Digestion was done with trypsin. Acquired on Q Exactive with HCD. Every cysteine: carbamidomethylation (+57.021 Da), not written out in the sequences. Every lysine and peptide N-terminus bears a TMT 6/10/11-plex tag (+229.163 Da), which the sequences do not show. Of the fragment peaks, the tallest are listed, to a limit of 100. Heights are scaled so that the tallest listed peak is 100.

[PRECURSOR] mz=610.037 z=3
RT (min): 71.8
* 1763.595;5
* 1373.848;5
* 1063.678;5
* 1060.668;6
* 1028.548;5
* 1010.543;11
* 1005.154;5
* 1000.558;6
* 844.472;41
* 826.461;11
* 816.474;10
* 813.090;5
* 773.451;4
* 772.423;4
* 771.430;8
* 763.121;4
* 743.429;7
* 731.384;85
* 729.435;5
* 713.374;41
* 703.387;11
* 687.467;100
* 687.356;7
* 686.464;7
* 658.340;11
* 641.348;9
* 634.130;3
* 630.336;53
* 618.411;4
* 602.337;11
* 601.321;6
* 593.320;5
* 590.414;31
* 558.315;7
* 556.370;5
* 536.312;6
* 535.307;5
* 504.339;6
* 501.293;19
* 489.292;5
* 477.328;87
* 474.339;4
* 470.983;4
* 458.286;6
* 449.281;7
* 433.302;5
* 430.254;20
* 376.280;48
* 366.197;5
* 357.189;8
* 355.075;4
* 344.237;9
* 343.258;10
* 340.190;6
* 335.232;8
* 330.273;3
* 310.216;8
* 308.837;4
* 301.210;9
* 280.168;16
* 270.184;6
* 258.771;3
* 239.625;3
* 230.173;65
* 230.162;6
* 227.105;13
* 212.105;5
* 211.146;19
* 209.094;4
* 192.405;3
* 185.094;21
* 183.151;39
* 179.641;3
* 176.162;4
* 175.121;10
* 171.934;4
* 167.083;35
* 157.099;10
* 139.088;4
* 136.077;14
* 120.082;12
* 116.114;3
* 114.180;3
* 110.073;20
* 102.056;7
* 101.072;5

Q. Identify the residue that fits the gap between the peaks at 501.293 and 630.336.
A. Spacing 129.043 -> glutamate (E), residue mass 129.043.

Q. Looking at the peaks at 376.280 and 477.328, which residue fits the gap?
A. The gap amounts to 101.048; the matching residue is threonine (T) at residue mass 101.048.

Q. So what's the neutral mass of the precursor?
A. In daltons, 1827.089, from (m/z − 1.00728) × 3.

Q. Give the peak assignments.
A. y4 (687.467), y2 (477.328), b5 (731.384), tag ion (230.173), b4 (630.336), y1 (376.280), b5-H2O (713.374), b6 (844.472), int(LP-CO) (183.151), int(PS-H2O) (167.083), y3 (590.414), int(PS) (185.094), b2 (430.254), int(LP) (211.146), b3 (501.293), b6-H2O (826.461), a5 (703.387), b8-H2O (1010.543), a4 (602.337), int(PS-CO) (157.099), a6 (816.474), y4 2+ (344.237), b1 (301.210), y4-H2O 2+ (335.232), immonium E (102.056), y2-H2O 2+ (230.162), a8 (1000.558), b8 (1028.548)

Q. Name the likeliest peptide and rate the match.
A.
1. AEAETLPSLPITK: 0.99